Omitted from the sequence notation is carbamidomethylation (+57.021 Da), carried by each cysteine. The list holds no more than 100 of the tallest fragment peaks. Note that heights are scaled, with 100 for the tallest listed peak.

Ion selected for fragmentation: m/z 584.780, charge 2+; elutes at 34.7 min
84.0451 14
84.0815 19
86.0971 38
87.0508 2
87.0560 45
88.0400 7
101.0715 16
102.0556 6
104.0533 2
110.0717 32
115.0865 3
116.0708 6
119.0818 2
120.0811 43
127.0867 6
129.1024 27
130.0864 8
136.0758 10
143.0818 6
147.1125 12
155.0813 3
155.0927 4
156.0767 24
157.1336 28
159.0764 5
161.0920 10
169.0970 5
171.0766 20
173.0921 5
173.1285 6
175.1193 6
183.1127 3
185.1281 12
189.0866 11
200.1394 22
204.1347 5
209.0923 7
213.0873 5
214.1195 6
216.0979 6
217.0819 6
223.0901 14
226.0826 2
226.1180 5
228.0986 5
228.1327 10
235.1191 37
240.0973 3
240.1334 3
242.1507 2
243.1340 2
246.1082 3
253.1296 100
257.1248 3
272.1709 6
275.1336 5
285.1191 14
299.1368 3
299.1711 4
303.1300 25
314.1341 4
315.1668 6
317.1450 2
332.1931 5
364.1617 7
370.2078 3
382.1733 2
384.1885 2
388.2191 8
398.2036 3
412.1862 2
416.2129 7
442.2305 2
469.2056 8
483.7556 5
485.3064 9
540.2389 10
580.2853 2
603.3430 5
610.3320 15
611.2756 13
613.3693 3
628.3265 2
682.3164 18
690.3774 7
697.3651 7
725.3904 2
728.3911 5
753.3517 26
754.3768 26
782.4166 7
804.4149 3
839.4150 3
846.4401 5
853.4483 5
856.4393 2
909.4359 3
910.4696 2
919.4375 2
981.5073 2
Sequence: STNIAAAASEPH (90%)
Modifications: none | Molecular formula: C48H77N15O19 | Calculated mass: 1167.5520 Da | Share of listed intensity explained: 50% | Protein match: 5'-deoxynucleotidase HDDC2 (HDDC2, Q7Z4H3) | Residues: 192-203 | Taxon: Homo sapiens
Interpreted peaks:
- y2+, 253.1296
- imm N, 87.0560
- imm L/I, 86.0971
- y2-H2O+, 235.1191
- imm H, 110.0717
- y8+, 753.3517
- b3+, 303.1300
- y1+, 156.0767
- b2-H2O+, 171.0766
- y7+, 682.3164
- b3-H2O+, 285.1191
- imm E-H2O, 84.0451
- y6+, 611.2756
- b2+, 189.0866
- a2+, 161.0920
- y5+, 540.2389
- a4+, 388.2191
- y4+, 469.2056
- b4+, 416.2129
- y3-H2O+, 364.1617
- int(AAA), 214.1195
- imm E, 102.0556
- a3+, 275.1336
- int(NIA), 299.1711
- int(SEP), 314.1341
- b4-H2O+, 398.2036
- int(NIAA), 370.2078
- y3+, 382.1733

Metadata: The material is from Homo sapiens. Recorded for this sample: material: colon mucosa biopsy (sigmoid); clinical group: healthy control; method: nanoLC C18, Q Exactive Plus, positive DDA, label-free. The technique used to fragment the peptides was HCD.